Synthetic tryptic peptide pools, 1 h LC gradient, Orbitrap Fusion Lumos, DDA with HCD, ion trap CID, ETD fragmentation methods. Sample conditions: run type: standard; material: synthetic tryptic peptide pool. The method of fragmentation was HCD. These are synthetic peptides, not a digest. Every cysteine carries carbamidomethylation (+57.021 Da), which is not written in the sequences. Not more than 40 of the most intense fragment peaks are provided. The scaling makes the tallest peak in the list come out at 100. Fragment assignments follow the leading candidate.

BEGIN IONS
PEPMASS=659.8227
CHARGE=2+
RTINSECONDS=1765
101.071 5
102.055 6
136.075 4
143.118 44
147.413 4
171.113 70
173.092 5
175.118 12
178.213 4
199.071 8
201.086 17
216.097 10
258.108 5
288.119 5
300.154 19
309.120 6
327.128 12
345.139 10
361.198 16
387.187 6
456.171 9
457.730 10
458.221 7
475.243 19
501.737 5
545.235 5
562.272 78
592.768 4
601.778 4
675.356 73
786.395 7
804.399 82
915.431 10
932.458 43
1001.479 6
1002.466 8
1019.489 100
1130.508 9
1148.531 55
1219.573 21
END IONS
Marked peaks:
101.07 imm(Q)
102.06 imm(E)
143.12 a2
171.11 b2
173.09 int AE-CO
175.12 y1
201.09 int AE
216.10 int SQ
258.11 int QE
288.12 int AES
300.15 b3
327.13 int ESQ-H2O
345.14 int ESQ
361.20 y2
387.19 b4
457.73 y7-H2O²⁺
458.22 int SQEL
475.24 y3
501.74 y8-NH3²⁺
562.27 y4
601.78 y10-NH3²⁺
675.36 y5
786.40 y6-H2O
804.40 y6
915.43 y7-NH3
932.46 y7
1001.48 y8-H2O
1002.47 y8-NH3
1019.49 y8
1148.53 y9
1219.57 y10
Call: VAESQELSNWR
Confidence: confident, 99%
Could also be: none in contention
Chemical formula: C56H87N17O20; Theoretical neutral mass: 1317.6313 Da; Mass error: -0.4 ppm; Explained intensity: 93%; Bonds covered: 10 of 10; Observed mass: 1317.631 Da; Order taken from the database: none